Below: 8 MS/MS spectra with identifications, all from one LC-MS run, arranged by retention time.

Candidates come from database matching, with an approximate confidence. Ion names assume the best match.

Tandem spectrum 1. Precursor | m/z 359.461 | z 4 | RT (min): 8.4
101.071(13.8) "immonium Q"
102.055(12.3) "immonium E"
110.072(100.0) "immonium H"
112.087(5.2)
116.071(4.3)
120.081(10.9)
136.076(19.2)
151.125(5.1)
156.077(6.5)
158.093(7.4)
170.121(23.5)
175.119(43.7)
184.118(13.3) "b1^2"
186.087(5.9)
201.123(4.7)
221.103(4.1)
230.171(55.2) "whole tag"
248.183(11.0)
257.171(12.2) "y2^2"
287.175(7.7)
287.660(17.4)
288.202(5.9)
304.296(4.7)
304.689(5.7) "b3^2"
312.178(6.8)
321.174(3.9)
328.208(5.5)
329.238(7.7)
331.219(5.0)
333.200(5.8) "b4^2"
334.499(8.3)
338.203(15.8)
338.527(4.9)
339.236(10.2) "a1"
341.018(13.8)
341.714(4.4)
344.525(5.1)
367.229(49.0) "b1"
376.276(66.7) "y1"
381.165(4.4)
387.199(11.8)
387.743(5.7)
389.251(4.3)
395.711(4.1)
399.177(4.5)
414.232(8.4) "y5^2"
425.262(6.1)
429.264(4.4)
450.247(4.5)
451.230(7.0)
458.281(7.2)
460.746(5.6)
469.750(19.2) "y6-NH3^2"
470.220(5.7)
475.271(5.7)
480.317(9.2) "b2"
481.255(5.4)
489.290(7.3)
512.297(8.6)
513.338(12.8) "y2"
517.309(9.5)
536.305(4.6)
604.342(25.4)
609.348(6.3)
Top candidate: (tmt)-HLQGQEHK(tmt)
Assignment confidence: 0.99
Modified residues: a TMT 6/10/11-plex tag on the N-terminus and a TMT 6/10/11-plex tag on K8
Calculated monoisotopic mass: 1433.8145 Da
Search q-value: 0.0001
Organism: Rattus norvegicus

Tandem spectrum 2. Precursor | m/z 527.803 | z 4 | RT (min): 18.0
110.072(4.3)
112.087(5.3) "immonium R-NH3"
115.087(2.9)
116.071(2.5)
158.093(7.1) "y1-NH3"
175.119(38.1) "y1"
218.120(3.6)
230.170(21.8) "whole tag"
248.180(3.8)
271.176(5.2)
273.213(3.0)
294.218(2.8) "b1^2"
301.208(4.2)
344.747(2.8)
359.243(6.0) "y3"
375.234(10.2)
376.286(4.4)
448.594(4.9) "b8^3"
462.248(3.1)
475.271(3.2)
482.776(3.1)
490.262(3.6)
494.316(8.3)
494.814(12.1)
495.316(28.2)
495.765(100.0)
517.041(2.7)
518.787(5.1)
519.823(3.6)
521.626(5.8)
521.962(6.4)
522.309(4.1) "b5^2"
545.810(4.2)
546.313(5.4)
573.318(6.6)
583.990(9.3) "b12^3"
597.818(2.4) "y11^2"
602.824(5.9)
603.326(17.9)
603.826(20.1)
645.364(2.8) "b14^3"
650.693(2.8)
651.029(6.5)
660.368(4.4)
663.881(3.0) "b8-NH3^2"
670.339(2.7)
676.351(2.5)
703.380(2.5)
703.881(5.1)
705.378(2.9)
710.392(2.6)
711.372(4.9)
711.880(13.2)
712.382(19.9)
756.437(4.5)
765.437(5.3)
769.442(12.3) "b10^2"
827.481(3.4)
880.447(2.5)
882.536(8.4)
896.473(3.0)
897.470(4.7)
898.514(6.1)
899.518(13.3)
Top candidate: (tmt)-K(tmt)TPEEGSRPPPDLAR
Assignment confidence: 0.99
Modified residues: a TMT 6/10/11-plex tag on the N-terminus and a TMT 6/10/11-plex tag on K1
Calculated monoisotopic mass: 2107.1791 Da
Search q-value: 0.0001
Organism: Rattus norvegicus

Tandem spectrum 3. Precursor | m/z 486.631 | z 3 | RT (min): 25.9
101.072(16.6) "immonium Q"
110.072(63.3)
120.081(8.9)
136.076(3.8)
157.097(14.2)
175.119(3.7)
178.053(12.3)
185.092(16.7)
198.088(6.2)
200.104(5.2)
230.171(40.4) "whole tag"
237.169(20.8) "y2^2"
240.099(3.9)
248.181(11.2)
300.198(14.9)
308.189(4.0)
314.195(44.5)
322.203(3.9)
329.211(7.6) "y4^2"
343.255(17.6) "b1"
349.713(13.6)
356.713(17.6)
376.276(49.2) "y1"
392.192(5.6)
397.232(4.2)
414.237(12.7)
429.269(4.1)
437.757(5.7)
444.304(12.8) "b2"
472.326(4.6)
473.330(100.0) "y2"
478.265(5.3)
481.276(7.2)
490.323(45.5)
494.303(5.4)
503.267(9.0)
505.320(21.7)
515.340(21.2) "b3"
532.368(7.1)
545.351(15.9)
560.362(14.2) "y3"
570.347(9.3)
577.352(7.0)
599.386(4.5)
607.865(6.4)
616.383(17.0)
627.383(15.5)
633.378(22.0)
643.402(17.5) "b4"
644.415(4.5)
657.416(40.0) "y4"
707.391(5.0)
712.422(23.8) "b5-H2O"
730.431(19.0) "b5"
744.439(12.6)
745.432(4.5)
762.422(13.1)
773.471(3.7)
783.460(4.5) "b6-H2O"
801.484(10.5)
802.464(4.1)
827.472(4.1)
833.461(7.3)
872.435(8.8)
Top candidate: (tmt)-LTAQSAPSPK(tmt)
Assignment confidence: 0.99
Modified residues: a TMT 6/10/11-plex tag on the N-terminus and a TMT 6/10/11-plex tag on K10
Calculated monoisotopic mass: 1456.8655 Da
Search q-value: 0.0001
Organism: Rattus norvegicus
Likely co-fragmented peptide: (tmt)-LFHAEQEK(tmt) (3+, m/z 487.28): b2 490.323, y2 505.320, b3 627.383, y3 633.378, y4 762.422, y5 833.461

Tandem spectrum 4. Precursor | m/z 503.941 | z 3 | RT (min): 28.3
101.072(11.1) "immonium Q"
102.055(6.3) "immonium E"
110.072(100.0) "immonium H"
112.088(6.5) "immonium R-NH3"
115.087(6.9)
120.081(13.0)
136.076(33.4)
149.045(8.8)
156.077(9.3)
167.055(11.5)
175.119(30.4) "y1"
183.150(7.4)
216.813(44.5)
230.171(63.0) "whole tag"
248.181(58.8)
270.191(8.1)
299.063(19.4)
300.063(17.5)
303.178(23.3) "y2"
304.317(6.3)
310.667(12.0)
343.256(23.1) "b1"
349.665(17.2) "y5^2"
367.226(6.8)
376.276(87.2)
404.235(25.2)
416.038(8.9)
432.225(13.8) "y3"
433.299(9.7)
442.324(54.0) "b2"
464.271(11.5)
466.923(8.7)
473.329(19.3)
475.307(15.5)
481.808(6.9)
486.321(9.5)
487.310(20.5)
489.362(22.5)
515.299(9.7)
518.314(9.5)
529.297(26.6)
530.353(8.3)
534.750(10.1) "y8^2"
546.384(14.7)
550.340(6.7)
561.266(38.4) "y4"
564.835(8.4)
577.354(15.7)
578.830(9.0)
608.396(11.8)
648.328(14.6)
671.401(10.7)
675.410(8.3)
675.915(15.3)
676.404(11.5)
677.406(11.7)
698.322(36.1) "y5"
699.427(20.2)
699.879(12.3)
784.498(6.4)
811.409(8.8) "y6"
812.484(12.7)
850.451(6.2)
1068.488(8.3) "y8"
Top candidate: (tmt)-LVPC(cam)LHEEQR
Assignment confidence: 0.99
Modified residues: a TMT 6/10/11-plex tag on the N-terminus and carbamidomethylation on C4
Calculated monoisotopic mass: 1508.7972 Da
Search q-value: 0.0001

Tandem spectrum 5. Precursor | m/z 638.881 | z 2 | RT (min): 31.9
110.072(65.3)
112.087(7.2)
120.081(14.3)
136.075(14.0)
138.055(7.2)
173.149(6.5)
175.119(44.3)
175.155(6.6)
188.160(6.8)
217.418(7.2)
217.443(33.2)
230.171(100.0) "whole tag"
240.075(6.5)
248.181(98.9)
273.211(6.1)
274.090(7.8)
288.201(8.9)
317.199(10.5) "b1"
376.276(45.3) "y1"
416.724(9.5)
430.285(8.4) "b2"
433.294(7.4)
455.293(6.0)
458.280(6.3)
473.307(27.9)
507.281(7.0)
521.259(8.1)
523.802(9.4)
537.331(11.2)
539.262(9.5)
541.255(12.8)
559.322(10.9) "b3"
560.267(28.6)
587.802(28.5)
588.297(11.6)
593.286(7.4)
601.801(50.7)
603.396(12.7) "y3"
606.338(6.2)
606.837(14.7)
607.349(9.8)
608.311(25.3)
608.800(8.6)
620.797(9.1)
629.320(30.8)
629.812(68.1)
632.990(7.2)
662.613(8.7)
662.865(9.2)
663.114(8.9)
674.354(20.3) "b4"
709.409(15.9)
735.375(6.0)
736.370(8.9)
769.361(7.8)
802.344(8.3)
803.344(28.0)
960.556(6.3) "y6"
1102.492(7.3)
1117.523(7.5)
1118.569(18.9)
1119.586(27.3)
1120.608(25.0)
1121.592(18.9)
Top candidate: (tmt)-SLEDLNK(tmt)
Assignment confidence: 0.85
Modified residues: a TMT 6/10/11-plex tag on the N-terminus and a TMT 6/10/11-plex tag on K7
Calculated monoisotopic mass: 1275.7440 Da
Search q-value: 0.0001
Organism: Rattus norvegicus

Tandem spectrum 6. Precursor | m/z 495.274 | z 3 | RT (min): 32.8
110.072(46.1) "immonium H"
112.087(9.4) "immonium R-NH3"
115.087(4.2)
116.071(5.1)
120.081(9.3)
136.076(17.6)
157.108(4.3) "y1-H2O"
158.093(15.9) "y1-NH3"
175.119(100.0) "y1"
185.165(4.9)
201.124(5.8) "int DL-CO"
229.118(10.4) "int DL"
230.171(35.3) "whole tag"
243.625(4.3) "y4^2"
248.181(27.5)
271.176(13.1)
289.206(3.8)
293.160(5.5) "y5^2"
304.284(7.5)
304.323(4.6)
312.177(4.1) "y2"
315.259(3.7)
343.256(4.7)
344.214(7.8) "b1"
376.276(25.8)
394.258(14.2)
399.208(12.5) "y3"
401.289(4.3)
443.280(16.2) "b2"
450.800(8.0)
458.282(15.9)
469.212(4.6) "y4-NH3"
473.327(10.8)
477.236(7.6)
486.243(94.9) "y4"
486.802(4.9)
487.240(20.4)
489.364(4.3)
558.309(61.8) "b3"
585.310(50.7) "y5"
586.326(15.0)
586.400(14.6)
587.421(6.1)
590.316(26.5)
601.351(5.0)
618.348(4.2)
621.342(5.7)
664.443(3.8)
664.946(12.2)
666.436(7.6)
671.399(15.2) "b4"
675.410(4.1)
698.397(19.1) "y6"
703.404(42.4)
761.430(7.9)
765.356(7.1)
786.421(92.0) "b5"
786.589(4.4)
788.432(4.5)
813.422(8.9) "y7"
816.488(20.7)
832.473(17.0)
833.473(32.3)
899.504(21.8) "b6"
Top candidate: (tmt)-NVDLDLVSSHR
Assignment confidence: 0.99
Modified residues: a TMT 6/10/11-plex tag on the N-terminus
Calculated monoisotopic mass: 1482.7993 Da
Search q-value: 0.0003
Organism: Rattus norvegicus

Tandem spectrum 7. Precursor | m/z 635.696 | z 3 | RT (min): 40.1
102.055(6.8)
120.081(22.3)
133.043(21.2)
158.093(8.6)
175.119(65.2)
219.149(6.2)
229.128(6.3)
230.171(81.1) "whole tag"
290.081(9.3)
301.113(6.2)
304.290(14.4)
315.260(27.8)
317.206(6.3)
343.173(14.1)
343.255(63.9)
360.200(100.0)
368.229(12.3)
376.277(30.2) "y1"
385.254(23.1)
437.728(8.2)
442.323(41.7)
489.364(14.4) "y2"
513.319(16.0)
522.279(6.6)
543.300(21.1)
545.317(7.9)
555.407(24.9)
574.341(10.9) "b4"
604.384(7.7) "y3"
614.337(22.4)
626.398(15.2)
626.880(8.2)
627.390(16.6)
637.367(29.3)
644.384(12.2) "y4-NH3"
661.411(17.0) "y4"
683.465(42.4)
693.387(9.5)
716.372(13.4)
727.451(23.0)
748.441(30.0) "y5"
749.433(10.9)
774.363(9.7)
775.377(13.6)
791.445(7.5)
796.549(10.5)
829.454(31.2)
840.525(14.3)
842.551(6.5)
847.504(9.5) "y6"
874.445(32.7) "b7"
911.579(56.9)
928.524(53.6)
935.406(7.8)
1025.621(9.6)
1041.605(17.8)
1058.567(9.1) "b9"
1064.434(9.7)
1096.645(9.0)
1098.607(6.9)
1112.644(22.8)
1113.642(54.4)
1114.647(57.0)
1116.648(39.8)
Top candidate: (tmt)-GSSLQGDLAVSGDIK(tmt)
Assignment confidence: 0.90
Modified residues: a TMT 6/10/11-plex tag on the N-terminus and a TMT 6/10/11-plex tag on K15
Calculated monoisotopic mass: 1904.0621 Da
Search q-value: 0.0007
Organism: Rattus norvegicus
Likely co-fragmented peptide: (tmt)-IVLQIDNAR (2+, m/z 635.89): y1 175.119, y3 360.200, b2 442.323, b3 555.407, b4 683.465, y6 716.372, b5 796.549, y7 829.454, b6 911.579, y8 928.524, b7 1025.621

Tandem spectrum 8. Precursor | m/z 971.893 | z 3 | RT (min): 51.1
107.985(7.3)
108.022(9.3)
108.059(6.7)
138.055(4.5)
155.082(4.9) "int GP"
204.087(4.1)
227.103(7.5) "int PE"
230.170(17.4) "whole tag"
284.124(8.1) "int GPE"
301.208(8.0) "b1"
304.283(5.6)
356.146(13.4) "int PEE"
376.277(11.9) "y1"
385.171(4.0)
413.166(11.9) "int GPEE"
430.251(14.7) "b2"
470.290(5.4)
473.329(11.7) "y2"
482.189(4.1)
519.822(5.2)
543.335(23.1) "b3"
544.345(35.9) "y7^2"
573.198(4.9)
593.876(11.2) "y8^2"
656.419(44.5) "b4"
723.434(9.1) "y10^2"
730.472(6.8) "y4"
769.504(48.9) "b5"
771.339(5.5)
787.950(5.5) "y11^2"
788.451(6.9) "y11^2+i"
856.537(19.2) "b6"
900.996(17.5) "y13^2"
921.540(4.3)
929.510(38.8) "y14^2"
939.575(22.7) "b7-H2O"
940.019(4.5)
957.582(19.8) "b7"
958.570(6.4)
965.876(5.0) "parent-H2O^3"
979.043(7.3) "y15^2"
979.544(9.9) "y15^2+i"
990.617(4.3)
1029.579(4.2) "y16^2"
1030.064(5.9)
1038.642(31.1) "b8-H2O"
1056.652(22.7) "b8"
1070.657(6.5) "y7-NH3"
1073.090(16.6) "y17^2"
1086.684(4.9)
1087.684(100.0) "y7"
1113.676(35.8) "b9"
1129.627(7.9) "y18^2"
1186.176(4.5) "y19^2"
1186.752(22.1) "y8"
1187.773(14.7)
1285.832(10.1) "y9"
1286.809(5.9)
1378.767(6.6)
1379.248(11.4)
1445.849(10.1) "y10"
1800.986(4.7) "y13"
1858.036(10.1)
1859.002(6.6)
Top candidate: (tmt)-AELLISTVGPEEC(cam)VVPFLTRPK(tmt)
Assignment confidence: 0.99
Modified residues: a TMT 6/10/11-plex tag on the N-terminus, carbamidomethylation on C13 and a TMT 6/10/11-plex tag on K22
Calculated monoisotopic mass: 2912.6451 Da
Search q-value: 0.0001
Organism: Rattus norvegicus

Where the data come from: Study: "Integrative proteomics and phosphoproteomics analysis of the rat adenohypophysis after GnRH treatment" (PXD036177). The sample was taken from Rattus norvegicus. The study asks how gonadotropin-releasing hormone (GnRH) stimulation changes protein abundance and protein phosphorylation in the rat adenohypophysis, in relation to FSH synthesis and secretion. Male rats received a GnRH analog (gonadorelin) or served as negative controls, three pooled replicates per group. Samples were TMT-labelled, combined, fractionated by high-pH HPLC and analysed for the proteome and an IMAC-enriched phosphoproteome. Digested with trypsin. Acquired on Q Exactive HF with HCD.